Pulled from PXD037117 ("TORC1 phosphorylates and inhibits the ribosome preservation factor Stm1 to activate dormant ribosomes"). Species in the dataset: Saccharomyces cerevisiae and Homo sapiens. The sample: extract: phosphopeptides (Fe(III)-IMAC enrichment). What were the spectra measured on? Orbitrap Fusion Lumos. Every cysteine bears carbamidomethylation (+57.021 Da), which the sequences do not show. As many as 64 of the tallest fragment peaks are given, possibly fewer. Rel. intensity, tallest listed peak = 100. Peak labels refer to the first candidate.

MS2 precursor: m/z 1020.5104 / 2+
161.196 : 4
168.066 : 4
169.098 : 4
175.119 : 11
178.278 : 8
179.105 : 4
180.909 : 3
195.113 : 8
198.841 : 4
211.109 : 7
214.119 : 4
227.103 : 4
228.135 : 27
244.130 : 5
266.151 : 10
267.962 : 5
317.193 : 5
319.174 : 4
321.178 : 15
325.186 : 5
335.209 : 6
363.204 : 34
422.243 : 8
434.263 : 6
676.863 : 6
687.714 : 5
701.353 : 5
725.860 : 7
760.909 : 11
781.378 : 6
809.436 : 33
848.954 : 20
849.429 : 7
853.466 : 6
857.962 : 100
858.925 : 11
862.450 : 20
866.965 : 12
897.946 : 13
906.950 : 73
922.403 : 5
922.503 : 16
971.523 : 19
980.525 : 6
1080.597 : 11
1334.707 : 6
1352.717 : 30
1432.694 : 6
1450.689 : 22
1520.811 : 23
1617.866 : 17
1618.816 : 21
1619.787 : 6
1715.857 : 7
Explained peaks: nothing assigned
Top hit: unknown